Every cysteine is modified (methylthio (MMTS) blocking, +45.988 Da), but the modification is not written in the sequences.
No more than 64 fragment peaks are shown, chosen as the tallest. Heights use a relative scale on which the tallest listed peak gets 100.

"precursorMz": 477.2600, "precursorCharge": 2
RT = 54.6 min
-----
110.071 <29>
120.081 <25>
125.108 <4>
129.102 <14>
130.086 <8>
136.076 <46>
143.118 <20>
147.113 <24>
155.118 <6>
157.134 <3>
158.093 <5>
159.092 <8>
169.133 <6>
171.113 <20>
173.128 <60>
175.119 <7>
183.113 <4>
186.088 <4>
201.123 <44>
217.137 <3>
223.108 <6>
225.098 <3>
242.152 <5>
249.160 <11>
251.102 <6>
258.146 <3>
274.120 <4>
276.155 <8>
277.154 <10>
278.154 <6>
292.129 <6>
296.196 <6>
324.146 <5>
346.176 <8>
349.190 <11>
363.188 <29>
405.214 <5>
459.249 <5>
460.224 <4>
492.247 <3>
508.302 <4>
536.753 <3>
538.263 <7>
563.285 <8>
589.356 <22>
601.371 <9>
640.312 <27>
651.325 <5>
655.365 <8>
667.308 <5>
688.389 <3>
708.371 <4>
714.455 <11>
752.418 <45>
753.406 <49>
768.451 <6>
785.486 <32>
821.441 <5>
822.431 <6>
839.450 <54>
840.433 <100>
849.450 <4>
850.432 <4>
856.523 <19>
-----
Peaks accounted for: 147.113 is y1 | 278.154 is y2 | 349.190 is y3 | 640.312 is y5 | 840.433 is y7 | 201.123 is b2 | 129.102 is y1-H2O | 130.086 is y1-NH3 | 460.224 is y4-NH3 | 183.113 is b2-H2O | 296.196 is b3-H2O | 173.128 is a2 | 249.160 is internal LY-CO | 277.154 is internal LY | 292.129 is internal YQ | 405.214 is internal LYQ | 492.247 is internal SLYQ | 136.076 is Y immonium
Interpretation: ISLYQAMK (firm, 99%)
PTMs: none; Theoretical neutral mass: 952.5052 Da; Precursor error: +0.3 ppm; Share of listed intensity explained: 42%; Backbone bonds with an ion: 6 of 7; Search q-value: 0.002; Taxon: Rattus norvegicus; Observed mass: 952.505 Da; Stretches of unproven order: Y4-Q5

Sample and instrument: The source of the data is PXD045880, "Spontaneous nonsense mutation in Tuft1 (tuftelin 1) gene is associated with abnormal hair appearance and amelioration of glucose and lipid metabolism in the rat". Origin (species): Rattus norvegicus. The sample: strain: BXH6 recombinant inbred; material: liver; genotype: Tuft1 nonsense mutant. Digest: trypsin. Peptides were fragmented with HCD and the spectra were recorded on Orbitrap Exploris 480.